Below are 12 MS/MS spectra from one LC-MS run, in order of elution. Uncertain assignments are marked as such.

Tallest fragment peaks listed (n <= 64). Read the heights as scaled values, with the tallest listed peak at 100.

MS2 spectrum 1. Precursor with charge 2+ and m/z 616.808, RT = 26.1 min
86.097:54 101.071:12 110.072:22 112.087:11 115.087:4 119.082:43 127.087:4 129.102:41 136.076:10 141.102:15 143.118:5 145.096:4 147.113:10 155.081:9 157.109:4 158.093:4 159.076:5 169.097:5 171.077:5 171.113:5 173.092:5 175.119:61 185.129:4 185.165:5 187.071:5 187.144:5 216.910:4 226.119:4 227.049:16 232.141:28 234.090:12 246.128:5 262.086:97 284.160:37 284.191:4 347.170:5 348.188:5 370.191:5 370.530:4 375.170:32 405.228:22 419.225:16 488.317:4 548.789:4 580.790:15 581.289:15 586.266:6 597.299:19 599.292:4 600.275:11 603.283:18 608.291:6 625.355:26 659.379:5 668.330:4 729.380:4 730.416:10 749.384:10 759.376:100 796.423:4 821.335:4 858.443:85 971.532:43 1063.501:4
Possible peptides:
1. APGEM[Oxidation]AAALASAR isolated at M+1 (less likely)
Peak identities: Imm-L/I at 86.097, Imm-R-NH3 at 112.087, a2 at 141.102, y1-H2O at 157.109, y1-NH3 at 158.093, b2 at 169.097, y1 at 175.119, b3 at 226.119, y12-CH4SO(2+) at 548.789, y12(2+) at 580.790, y12(2+) iso1 at 581.289, y7 at 659.379, y8 at 730.416, y11 at 1063.501

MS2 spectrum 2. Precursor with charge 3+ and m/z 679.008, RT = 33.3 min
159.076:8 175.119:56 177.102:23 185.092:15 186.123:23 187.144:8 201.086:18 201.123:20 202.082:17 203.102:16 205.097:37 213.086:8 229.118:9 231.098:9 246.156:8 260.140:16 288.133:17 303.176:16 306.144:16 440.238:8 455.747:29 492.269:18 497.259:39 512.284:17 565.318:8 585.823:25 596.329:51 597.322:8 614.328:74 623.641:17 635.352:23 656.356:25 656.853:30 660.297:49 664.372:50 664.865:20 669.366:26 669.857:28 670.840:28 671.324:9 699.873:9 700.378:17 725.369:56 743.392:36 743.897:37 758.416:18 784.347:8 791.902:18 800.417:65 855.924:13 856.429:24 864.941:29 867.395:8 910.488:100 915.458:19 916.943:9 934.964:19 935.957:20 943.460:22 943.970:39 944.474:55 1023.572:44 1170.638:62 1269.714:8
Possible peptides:
1. FGTENSEVFLGKEVGHQR isolated at M+1 (almost certain)
Cleavages seen: 16 of 17
Peak identities: internal-GT at 159.076, y1 at 175.119, a2 at 177.102, internal-GK at 186.123, internal-EV-CO at 201.123, internal-NS at 202.082, internal-TE-CO at 203.102, b2 at 205.097, internal-TE-H2O at 213.086, internal-EV at 229.118, internal-TE at 231.098, b3-H2O at 288.133, y2 at 303.176, b3 at 306.144, y3 at 440.238, y8(2+) at 455.747, y4 at 497.259, y9(2+) at 512.284, y10(2+) at 585.823, y5 at 596.329, y11(2+) at 635.352, y12(2+) at 699.873, y12(2+) iso1 at 700.378, y6 at 725.369, y13(2+) at 743.392, y13(2+) iso1 at 743.897, y14-NH3(2+) at 791.902, y14(2+) at 800.417, y15-H2O(2+) at 855.924, y15-NH3(2+) at 856.429, y15(2+) at 864.941, y8 at 910.488, y16(2+) at 915.458, y17-H2O(2+) at 934.964, y17(2+) at 943.970, y17(2+) iso1 at 944.474, y9 at 1023.572, y10 at 1170.638, y11 at 1269.714

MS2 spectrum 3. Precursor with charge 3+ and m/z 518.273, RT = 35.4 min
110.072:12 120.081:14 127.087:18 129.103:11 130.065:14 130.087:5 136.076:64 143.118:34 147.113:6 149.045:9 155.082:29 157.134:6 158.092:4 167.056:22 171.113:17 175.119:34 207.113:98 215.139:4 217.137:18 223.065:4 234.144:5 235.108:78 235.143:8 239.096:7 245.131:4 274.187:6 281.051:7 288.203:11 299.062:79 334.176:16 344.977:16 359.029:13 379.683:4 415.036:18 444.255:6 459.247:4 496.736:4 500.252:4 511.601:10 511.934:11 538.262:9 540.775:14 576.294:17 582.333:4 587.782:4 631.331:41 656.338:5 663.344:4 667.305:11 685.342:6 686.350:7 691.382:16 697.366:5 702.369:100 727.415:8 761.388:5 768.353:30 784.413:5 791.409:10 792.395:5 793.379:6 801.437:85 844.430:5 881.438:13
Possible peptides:
1. QGTLAYVEEATGRR isolated at M+2 (more likely than not)
Peak identities: Imm-Y at 136.076, a2 at 158.092, y1 at 175.119, y8(2+) at 459.247, parent-H2O(3+) at 511.601, parent-NH3(3+) at 511.934, y9(2+) at 540.775, y10(2+) at 576.294, b8-H2O at 844.430

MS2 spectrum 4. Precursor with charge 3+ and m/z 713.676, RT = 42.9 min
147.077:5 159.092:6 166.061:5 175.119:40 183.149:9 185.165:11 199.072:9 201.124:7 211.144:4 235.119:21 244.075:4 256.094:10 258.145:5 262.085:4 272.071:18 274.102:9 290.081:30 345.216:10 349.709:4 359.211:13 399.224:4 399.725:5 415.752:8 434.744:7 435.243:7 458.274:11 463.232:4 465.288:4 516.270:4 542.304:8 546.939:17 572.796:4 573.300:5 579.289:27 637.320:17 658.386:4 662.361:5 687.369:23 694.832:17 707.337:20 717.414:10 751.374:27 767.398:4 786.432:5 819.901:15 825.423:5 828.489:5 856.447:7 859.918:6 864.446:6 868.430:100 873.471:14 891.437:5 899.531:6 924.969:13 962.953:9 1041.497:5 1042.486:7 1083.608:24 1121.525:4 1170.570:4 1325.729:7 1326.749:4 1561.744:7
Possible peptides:
1. EC[Carbamidomethyl]LPHIDEWERNGIVDR isolated at M+1 (almost certain)
Cleavages seen: 8 of 16
Peak identities: Imm-W at 159.092, y1 at 175.119, internal-LP-CO at 183.149, internal-LP at 211.144, internal-PH at 235.119, a2 at 262.085, b2-H2O at 272.071, b2 at 290.081, internal-PHID at 463.232, y9(2+) at 572.796, y9(2+) iso1 at 573.300, y14(3+) at 579.289, y10(2+) at 637.320, y11(2+) at 694.832, parent-H2O(3+) at 707.337, y12(2+) at 751.374, y13(2+) at 819.901, y14-NH3(2+) at 859.918, y14(2+) at 868.430, y15(2+) at 924.969

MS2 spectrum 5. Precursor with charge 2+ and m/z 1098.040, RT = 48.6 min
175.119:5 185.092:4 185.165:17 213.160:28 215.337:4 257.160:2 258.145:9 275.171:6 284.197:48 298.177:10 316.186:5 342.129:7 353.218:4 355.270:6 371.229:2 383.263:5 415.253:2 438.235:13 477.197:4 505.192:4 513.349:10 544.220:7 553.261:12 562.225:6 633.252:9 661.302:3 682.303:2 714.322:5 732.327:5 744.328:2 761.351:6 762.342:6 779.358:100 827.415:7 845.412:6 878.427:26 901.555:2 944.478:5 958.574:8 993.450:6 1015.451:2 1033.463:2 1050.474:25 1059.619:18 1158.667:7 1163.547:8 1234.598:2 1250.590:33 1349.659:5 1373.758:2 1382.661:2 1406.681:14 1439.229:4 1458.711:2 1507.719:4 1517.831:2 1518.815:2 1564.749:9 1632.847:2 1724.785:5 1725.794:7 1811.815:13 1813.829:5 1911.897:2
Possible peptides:
1. VIAVSC[Carbamidomethyl]GTGVSLGDVPEDYQK isolated at M+1 (almost certain)
Cleavages seen: 18 of 20
Peak identities: a2 at 185.165, b2 at 213.160, y2-H2O at 257.160, y2-NH3 at 258.145, y2 at 275.171, b3 at 284.197, internal-PED at 342.129, a4 at 355.270, internal-IAVS at 371.229, b4 at 383.263, y3 at 438.235, internal-PEDY at 505.192, y4 at 553.261, internal-PEDYQ at 633.252, y5 at 682.303, y6-H2O at 761.351, y6 at 779.358, b9-H2O at 827.415, b9 at 845.412, y7 at 878.427, b10 at 944.478, y8 at 993.450, y9 at 1050.474, y10 at 1163.547, y11 at 1250.590, y12 at 1349.659, y13 at 1406.681, y14 at 1507.719, y15 at 1564.749, y16 at 1724.785, y16 iso1 at 1725.794, y17 at 1811.815

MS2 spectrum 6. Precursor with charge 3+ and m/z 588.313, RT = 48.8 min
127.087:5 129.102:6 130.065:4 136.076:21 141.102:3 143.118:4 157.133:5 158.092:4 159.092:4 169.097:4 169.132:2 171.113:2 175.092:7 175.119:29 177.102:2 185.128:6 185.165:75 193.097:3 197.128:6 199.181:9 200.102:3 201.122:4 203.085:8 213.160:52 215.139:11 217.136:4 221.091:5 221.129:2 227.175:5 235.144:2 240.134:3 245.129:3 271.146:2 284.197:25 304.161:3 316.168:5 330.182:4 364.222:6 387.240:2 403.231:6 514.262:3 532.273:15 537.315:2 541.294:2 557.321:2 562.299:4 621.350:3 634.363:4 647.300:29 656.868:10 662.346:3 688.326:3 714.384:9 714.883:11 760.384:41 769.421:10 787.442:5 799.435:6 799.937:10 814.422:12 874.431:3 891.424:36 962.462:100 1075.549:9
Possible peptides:
1. YGLDAQILIDDRGGVR isolated at M+2 (highly likely)
Cleavages seen: 8 of 15
Peak identities: Imm-Y at 136.076, y1-NH3 at 158.092, y1 at 175.119, a2 at 193.097, b2 at 221.091, b3-H2O at 316.168, y6(2+) at 330.182, y10(2+) at 557.321, y11(2+) at 621.350, y12(2+) at 656.868, y13(2+) at 714.384, y13(2+) iso1 at 714.883, y15(2+) at 799.435, y15(2+) iso1 at 799.937

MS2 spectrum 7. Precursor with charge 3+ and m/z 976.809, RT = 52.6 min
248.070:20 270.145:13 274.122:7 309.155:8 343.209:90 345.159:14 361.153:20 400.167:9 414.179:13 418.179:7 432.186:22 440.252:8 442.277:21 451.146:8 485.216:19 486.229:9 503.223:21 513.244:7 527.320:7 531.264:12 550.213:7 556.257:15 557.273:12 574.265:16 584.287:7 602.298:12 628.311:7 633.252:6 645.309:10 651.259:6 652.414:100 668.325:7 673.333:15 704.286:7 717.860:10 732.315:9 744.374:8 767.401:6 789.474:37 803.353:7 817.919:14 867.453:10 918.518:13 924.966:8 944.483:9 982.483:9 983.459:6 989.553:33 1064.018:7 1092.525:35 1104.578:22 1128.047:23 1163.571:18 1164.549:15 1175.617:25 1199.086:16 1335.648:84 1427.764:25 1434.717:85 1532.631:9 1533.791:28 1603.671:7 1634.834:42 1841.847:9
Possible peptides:
1. AVSC[Carbamidomethyl]LAAAGYDDVTVVC[Carbamidomethyl]ADAEHPIVPAR isolated at M+1 (almost certain)
Cleavages seen: 21 of 27
Peak identities: internal-SC[Carbamidomethyl] at 248.070, internal-C[Carbamidomethyl]L at 274.122, y3 at 343.209, internal-C[Carbamidomethyl]LA at 345.159, internal-SC[Carbamidomethyl]L at 361.153, b4-H2O at 400.167, b4 at 418.179, y4 at 442.277, internal-GYDD at 451.146, b5-H2O at 513.244, b5 at 531.264, b6-H2O at 584.287, b6 at 602.298, y6 at 652.414, y12(2+) at 668.325, b7 at 673.333, y13(2+) at 717.860, b8 at 744.374, y14(2+) at 767.401, y7 at 789.474, y15(2+) at 817.919, y16(2+) at 867.453, y8 at 918.518, y17(2+) at 924.966, y18(2+) at 982.483, y9 at 989.553, y19(2+) at 1064.018, y20(2+) at 1092.525, y10 at 1104.578, y21(2+) at 1128.047, y22(2+) at 1163.571, y11 at 1175.617, y23(2+) at 1199.086, y12 at 1335.648, y13 at 1434.717, y14 at 1533.791, y15 at 1634.834

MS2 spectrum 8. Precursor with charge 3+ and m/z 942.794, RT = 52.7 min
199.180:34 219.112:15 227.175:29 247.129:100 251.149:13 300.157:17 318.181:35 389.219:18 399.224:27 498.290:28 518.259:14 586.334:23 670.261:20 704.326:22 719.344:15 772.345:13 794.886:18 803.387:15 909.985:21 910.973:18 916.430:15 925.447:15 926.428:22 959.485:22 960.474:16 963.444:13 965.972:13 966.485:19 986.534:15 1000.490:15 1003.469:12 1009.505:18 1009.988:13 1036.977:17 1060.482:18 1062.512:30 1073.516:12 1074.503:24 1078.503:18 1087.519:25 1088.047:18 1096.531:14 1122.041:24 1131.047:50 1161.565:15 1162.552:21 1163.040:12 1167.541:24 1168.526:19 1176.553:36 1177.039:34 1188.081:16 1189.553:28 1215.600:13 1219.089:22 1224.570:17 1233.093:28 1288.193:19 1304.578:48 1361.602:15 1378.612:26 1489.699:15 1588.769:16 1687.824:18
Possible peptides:
1. VAFAEADVRDDDGKVVATASSSC[Carbamidomethyl]LILD isolated at M+2 (almost certain)
Cleavages seen: 19 of 26
Peak identities: internal-LI-CO at 199.180, internal-AF at 219.112, internal-LI at 227.175, y2 at 247.129, b3 at 318.181, b4 at 389.219, b5 at 518.259, b7 at 704.326, b15(2+) at 794.886, b8 at 803.387, b9 at 959.485, b19(2+) at 965.972, b20-H2O(2+) at 1000.490, b20(2+) at 1009.505, b10 at 1074.503, b22-H2O(2+) at 1087.519, b22(2+) at 1096.531, b23-H2O(2+) at 1167.541, b23(2+) at 1176.553, b11 at 1189.553, b24-NH3(2+) at 1224.570, b24(2+) at 1233.093, b12 at 1304.578, b13 at 1361.602, b14 at 1489.699, b15 at 1588.769, b16 at 1687.824

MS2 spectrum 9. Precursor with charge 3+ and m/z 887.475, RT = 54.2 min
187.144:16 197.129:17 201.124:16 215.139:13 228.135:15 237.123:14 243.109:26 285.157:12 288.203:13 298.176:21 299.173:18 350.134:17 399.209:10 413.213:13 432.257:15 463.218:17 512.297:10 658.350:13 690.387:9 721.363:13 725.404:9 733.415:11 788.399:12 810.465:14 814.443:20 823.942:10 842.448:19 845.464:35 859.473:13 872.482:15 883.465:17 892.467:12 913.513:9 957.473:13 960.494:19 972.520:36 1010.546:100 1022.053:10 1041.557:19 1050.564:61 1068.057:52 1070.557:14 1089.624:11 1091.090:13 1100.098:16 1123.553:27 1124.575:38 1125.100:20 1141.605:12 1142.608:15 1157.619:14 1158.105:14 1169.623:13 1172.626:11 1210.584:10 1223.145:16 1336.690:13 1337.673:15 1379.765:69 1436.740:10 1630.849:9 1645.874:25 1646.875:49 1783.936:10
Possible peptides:
1. LTTYVNAIHPLVN[Deamidated]VYDGYLLHSR isolated at M+1 (highly likely)
Cleavages seen: 13 of 22
Peak identities: a2 at 187.144, b2-H2O at 197.129, b2 at 215.139, internal-VNA at 285.157, b3-H2O at 298.176, internal-NAI at 299.173, y3 at 399.209, y4 at 512.297, y14(2+) at 823.942, y7 at 845.464, b8-NH3 at 859.473, y15-H2O(2+) at 883.465, y15(2+) at 892.467, y8 at 960.494, y18(2+) at 1041.557, y19(2+) at 1091.090, y9 at 1123.553, y20(2+) at 1172.626, y21(2+) at 1223.145, y11 at 1337.673, y12 at 1436.740, y14 at 1646.875, y15 at 1783.936

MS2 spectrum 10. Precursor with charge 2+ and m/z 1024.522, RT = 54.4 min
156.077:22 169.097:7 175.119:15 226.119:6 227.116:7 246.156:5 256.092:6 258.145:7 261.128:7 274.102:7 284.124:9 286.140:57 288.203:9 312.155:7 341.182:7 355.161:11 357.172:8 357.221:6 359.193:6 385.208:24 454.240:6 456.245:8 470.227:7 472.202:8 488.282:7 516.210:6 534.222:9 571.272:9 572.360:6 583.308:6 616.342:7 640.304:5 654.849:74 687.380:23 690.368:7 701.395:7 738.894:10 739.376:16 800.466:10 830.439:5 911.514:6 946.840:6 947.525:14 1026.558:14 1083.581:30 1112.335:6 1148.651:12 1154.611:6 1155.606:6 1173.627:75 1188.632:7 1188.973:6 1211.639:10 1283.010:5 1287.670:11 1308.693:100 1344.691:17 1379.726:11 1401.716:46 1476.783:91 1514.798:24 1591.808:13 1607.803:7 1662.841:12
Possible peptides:
1. ADVVADPAPGAGPVEEALAAAR isolated at M+1 (highly likely)
Cleavages seen: 14 of 21
Peak identities: internal-PA at 169.097, y1 at 175.119, internal-APG at 226.119, y2 at 246.156, a3 at 258.145, internal-ADP at 284.124, b3 at 286.140, internal-ADPA at 355.161, b4 at 385.208, b5 at 456.245, b6 at 571.272, y14(2+) at 654.849, y15(2+) at 690.368, y7 at 701.395, y16(2+) at 738.894, y8 at 830.439, y10 at 1026.558, y11 at 1083.581, y12 at 1154.611, y12 iso1 at 1155.606, y13 at 1211.639, y14 at 1308.693, y15 at 1379.726, y16 at 1476.783, y17 at 1591.808, y18 at 1662.841

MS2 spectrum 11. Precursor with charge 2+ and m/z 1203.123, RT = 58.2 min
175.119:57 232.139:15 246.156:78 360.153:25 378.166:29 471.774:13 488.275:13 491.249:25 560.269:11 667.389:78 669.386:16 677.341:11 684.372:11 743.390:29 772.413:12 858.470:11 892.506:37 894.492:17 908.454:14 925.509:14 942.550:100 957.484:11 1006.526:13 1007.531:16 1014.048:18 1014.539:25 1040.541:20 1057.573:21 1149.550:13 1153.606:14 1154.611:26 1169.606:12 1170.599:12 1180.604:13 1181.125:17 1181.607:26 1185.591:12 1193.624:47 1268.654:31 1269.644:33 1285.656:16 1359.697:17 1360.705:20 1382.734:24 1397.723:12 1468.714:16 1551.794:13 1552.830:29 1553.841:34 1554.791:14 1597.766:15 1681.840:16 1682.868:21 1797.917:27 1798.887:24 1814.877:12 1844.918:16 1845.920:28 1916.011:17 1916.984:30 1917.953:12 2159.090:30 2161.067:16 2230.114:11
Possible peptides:
1. FTEIVSLEAEVEDLQGRLEAR isolated at M+1 (highly likely)
Cleavages seen: 9 of 20
Peak identities: y1 at 175.119, y2 at 246.156, b3-H2O at 360.153, b3 at 378.166, y4 at 488.275, b4 at 491.249, b6 at 677.341, y6-NH3 at 684.372, y13(2+) at 743.390, b7-H2O at 772.413, y8-NH3 at 925.509, y8 at 942.550, y17(2+) at 957.484, b18-H2O(2+) at 1006.526, y18(2+) at 1014.048, y9-NH3 at 1040.541, y9 at 1057.573, y10-NH3 at 1169.606, parent-H2O(2+) at 1193.624, y11-NH3 at 1268.654, y12-NH3 at 1397.723, y13-NH3 at 1468.714, y14-NH3 at 1597.766, y16-NH3 at 1797.917, b17 at 1916.984, b19 at 2159.090, b20 at 2230.114

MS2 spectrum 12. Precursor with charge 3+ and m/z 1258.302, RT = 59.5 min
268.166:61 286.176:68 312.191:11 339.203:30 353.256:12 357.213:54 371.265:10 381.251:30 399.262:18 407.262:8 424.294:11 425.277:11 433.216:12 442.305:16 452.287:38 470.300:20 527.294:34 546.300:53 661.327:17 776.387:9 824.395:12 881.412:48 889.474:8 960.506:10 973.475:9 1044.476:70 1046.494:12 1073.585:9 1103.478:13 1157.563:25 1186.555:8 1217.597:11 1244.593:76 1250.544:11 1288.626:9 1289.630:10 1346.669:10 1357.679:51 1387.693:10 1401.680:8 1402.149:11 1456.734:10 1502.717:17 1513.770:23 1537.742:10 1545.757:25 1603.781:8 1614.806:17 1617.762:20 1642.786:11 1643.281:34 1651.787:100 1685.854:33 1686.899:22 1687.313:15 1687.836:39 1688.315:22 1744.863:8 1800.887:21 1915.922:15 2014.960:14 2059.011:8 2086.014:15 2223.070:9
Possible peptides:
1. LATLAPDGTLQNSPVAHAVDDATGVISIYGYDLGNSR isolated at M+1 (almost certain)
Cleavages seen: 22 of 36
Peak identities: b3-H2O at 268.166, b3 at 286.176, internal-ATLA at 357.213, a4 at 371.265, b4-H2O at 381.251, b4 at 399.262, y4 at 433.216, a5 at 442.305, b5-H2O at 452.287, b5 at 470.300, y5 at 546.300, y6 at 661.327, y7 at 824.395, y8 at 881.412, y9 at 1044.476, y10 at 1157.563, y11 at 1244.593, y12 at 1357.679, y27-NH3(2+) at 1401.680, y13 at 1456.734, y14 at 1513.770, y30(2+) at 1545.757, y15 at 1614.806, y32-H2O(2+) at 1642.786, y32-NH3(2+) at 1643.281, y32(2+) at 1651.787, y16 at 1685.854, b17 at 1686.899, y33(2+) at 1687.313, y17 at 1800.887, y18 at 1915.922, y19 at 2014.960, y20 at 2086.014, y21 at 2223.070

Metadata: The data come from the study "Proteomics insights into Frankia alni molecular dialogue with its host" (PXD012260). Taxonomy: Frankia alni ACN14a. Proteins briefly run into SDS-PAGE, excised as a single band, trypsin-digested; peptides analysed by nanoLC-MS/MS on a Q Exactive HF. Conditions of this sample: strain: ACN14a. enzyme=trypsin.